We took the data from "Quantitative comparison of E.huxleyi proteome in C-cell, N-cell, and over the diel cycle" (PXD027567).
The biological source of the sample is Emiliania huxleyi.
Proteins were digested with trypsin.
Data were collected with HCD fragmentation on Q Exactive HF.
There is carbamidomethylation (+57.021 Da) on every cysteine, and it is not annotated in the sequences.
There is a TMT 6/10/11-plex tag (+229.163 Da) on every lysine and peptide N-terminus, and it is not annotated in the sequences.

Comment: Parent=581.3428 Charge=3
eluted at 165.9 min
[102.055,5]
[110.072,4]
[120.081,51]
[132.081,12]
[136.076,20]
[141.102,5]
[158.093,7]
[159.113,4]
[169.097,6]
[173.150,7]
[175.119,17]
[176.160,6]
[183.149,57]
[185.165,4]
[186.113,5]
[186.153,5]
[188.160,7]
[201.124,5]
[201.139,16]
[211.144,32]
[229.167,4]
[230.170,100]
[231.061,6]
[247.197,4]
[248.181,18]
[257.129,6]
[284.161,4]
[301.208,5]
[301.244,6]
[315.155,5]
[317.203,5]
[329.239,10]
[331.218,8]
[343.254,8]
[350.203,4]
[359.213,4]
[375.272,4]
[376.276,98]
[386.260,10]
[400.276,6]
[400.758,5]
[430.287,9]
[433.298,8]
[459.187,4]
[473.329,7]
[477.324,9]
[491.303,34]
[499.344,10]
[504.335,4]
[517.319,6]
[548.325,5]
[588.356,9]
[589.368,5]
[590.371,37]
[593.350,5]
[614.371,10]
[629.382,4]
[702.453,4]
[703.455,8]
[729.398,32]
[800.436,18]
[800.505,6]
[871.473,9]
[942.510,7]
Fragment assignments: 376.276 (y1+ +K); 491.303 (y2+ +D); 590.371 (y3+ +V); 703.455 (y4+ +L); 800.505 (y5+ +P); 400.758 (y5++); 329.239 (b1+ +V); 386.260 (b2+ +G); 499.344 (b3+ +L); 614.371 (b4+ +D); 729.398 (b5+ +D); 800.436 (b6+ +A); 871.473 (b7+ +A); 942.510 (b8+ +A); 301.244 (a1+); 230.170 (whole tag)
Candidate: VGLDDAAAPLVDK (very high)
PTMs: only the fixed ones
Molecular formula: C72[13C]8H134N16[15N]2O24
Calculated mass: 1741.0027 Da
Bonds covered: 12 of 12
Measured neutral mass: 1741.007 Da